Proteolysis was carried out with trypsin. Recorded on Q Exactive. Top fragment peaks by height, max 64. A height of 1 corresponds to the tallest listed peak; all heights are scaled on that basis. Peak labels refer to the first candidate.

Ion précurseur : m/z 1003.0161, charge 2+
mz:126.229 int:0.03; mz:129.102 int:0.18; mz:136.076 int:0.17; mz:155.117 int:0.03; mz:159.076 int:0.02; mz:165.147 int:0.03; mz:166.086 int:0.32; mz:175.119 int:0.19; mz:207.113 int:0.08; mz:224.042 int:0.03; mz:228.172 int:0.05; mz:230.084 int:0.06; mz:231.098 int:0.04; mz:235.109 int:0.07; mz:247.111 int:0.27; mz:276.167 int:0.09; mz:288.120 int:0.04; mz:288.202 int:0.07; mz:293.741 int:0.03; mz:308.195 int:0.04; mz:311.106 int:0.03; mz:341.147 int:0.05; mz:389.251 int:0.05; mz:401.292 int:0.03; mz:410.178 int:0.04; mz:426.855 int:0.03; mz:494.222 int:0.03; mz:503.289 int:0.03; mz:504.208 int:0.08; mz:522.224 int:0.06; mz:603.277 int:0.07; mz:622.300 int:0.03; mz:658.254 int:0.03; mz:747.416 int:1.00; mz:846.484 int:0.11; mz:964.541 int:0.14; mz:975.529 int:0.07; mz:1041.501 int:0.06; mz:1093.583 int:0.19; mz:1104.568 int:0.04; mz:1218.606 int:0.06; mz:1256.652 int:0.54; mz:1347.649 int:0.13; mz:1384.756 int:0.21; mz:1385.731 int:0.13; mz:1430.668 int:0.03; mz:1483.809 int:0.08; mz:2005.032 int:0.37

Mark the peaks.
175.119 → y1+ +R
288.202 → y2+ +L
401.292 → y3+ +I
964.541 → y8+
1093.583 → y9+ +E
1256.652 → y10+ +Y
1384.756 → y11+ +K
1483.809 → y12+ +V
235.109 → b2+ +YA
522.224 → b5+ +GTE
1041.501 → b9+
504.208 → b5-H2O+
603.277 → b6-H2O+
207.113 → a2+
494.222 → a5+
2005.032 → precursor+
288.120 → GTE internal
136.076 → imm. Y

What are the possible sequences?
- YAGTEVKYEGTEYLILR	99%

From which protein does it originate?
Co-chaperonin GroES (groES, P28599), residues 69 to 85.

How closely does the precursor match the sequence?
Using the theoretical m/z of 1003.0175, one obtains an error of -1.4 ppm.

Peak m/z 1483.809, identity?
mz=1483.809; ion=y12+; description=the last 12 residues (VKYEGTEYLILR), charge 1+

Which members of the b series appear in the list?
b2, b5 and b9.